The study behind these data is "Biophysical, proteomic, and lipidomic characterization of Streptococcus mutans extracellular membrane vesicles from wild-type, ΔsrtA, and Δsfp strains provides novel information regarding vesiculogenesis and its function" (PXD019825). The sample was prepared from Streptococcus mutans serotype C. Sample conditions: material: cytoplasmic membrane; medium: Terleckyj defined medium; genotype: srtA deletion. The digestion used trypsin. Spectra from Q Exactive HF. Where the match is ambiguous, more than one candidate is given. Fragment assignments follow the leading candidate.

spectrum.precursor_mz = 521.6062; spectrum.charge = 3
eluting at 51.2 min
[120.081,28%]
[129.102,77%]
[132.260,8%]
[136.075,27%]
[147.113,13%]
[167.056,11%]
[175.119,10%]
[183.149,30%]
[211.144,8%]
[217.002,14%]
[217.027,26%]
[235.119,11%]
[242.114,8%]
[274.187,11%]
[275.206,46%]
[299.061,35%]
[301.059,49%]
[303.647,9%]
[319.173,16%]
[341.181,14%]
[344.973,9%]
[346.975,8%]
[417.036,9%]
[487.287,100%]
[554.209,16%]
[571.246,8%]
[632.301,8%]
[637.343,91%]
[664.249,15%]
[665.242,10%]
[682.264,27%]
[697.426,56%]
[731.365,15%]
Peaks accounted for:
y1 147.11
y2 275.21
y4 487.29
y6 697.43
b4 554.21
b5 682.26
y1-H2O 129.10
b5-H2O 664.25
b5-NH3 665.24
internal-PDK 341.18
imm(F) 120.08
Ranking:
  QMFM(+15.99)QLAPIPDKK | 0.65
  QM(+15.99)FMQLAPIPDKK | 0.35
Positional isomers that this scan does not fully resolve.
Measured neutral mass: 1561.797 Da